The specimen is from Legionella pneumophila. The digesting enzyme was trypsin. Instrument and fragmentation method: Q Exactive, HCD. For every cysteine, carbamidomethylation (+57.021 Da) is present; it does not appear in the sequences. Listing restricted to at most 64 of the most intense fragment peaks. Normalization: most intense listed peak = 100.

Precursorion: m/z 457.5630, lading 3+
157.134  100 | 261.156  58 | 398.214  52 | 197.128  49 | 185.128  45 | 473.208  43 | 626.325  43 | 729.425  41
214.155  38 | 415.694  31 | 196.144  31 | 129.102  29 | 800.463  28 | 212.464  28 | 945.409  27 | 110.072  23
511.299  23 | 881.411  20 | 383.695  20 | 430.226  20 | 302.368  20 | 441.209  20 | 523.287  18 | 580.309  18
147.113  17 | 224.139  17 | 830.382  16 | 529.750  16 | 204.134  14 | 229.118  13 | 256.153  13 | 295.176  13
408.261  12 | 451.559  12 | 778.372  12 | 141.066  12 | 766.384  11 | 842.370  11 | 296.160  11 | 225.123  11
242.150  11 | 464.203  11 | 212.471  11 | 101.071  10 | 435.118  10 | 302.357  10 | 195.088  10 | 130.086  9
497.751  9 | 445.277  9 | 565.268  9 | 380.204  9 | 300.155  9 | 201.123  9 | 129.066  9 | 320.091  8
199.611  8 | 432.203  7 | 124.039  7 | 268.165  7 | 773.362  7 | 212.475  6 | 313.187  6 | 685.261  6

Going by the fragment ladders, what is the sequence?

Neutral precursor mass: 1369.667 Da, from m/z 457.5630 at charge 3+.

For the y series, read from the C-terminus and start from water plus a proton (19.018):
y1 147.113: +128.095 = K
y2 204.134: +57.021 = G
y3 261.156: +57.022 = G
y4 398.214: +137.058 = H
y5 511.299: +113.085 = L/I
y6 626.325: +115.026 = D
y7 773.362: +147.037 = M(+15.99)
y8 830.382: +57.020 = G
y9 945.409: +115.027 = D
Final y -> MH+: 425.27 = a stretch that the mass alone does not identify

b series, read from the N-terminus, beginning at a proton (1.007):
b2 242.150: +241.143 = a mass that would fit L/I + Q
b3 313.187: +71.037 = A

b 313.187 plus y 945.409 differs from the neutral mass plus two protons by 113.09 = L/I

These steps get as far as [241.143]ALDGM(ox)DLHGGK, leaving the gaps open. Any L could be I.

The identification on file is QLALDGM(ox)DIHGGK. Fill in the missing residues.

The gap of 241.143 is QL, calculated 241.143.
The peptide's calculated mass is 1369.666 Da.

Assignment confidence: 99%
Ions assigned: a1 at 101.071, imm(H) at 110.072, y1-H2O at 129.102, y1-NH3 at 130.086, y1 at 147.113, int. LA-CO at 157.134, int. LA at 185.128, int. HG at 195.088, y4++ at 199.611, int. LD-CO at 201.123, y2 at 204.134, a2 at 214.155, b2-H2O at 224.139, b2-NH3 at 225.123, int. LD at 229.118, b2 at 242.150, y5++ at 256.153, y3 at 261.156, b3-H2O at 295.176, b3-NH3 at 296.160, int. ALD at 300.155, b3 at 313.187, int. DGM(ox) at 320.091, y4-H2O at 380.204, y8-CH4SO++ at 383.695, y4 at 398.214, b4-H2O at 408.261, y8++ at 415.694, int. DGM(ox)D at 435.118, y9-CH4SO++ at 441.209, precursor-H2O+++ at 451.559, y9-H2O++ at 464.203, y9++ at 473.208, y10-CH4SO++ at 497.751, y5 at 511.299, b5-H2O at 523.287, y10++ at 529.750, y11++ at 565.268, b6-H2O at 580.309, y6 at 626.325, y8-CH4SO at 766.384, y7 at 773.362, y8 at 830.382, b8-H2O at 842.370, y9-CH4SO at 881.411, y9 at 945.409